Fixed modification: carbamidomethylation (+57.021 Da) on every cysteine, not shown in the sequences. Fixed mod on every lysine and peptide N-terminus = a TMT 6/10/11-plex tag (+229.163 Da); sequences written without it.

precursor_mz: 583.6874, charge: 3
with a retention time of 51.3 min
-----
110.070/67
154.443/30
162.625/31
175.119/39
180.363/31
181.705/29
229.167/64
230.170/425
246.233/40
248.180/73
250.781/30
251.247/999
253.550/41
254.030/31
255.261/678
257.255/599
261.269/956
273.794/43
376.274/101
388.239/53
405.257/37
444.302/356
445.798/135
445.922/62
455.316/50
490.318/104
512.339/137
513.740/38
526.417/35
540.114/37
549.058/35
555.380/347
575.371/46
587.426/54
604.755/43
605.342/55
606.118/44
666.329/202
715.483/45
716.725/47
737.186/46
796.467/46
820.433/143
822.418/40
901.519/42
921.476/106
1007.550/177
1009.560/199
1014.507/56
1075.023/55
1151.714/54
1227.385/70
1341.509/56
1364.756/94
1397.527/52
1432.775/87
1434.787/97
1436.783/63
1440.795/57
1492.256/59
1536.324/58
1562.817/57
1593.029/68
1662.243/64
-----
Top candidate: KQITSQDNK
Match confidence: fairly confident, 90%
PTMs: only the fixed ones
Monoisotopic mass: 1748.0401 Da
Mass error: +0.2 ppm
Matched intensity: 13%
Backbone bonds with an ion: 7 of 8
Measured neutral mass: 1748.040 Da
Stretches of unproven order: S5-Q6
What each peak is: 230.17: tag ion | 376.27: y1 | 490.32: y2 | 587.43: b1 | 605.34: y3 | 715.48: b2 | 820.43: y5 | 921.48: y6

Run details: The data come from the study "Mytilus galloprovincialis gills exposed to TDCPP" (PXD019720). In terms of species, the sample is from Mytilus galloprovincialis. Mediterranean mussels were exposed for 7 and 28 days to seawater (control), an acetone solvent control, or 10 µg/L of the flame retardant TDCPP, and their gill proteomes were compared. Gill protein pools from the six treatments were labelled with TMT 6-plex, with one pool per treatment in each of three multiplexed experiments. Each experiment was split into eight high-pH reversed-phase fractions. Enzyme: trypsin. Acquisition instrument: LTQ Orbitrap Elite.